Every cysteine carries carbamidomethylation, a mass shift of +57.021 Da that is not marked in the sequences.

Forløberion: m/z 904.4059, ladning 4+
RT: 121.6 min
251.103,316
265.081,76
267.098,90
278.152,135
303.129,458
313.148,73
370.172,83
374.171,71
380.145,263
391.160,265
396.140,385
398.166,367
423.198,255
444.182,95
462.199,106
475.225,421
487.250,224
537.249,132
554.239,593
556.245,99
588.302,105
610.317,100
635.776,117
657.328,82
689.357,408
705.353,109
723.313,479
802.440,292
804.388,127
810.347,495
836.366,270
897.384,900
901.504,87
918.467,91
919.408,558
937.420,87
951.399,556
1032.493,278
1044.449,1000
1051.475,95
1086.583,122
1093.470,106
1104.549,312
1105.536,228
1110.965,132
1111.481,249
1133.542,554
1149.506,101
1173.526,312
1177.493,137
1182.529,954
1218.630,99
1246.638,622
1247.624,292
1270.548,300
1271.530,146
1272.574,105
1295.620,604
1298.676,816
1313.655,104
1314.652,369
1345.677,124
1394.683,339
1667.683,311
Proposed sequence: KSDGVFSDTSSAIVPSTHMPDANPEFSSGEMQMK (prob. 0.90)
Modifications: none | Precursor error: -1.8 ppm | Bonds covered: 15 of 33 | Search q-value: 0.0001 | From protein: Rab11 family-interacting protein 2 (Rab11fip2, G3XA57) | Organism: Mus musculus | Observed mass: 3613.594 Da
Ion assignments:
278.152  y2
537.249  y4
723.313  y6
810.347  y7
897.384  y8
1044.449  y9
1270.548  y11
635.776  y11^2+
1667.683  y15
1110.965  y20^2+
487.250  b5
836.366  b8
937.420  b9
1111.481  b11
556.245  b11^2+
1182.529  b12
1295.620  b13
1394.683  b14
313.148  b3-H2O
370.172  b4-H2O
919.408  b9-H2O
1093.470  b11-H2O
374.171  int(PEF)
398.166  int(PDAN)
423.198  int(PSTH)
554.239  int(PSTHM)

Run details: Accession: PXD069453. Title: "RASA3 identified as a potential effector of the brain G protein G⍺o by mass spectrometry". The material is from Mus musculus. Sample conditions: material: whole brain lysate immunoprecipitate; treatment: anti-Gαo IP, GTPγS; dose: 100 µM nucleotide; extract: gel plug in-gel tryptic digest. Proteolysis: trypsin. The instrument in this experiment was Q Exactive Plus.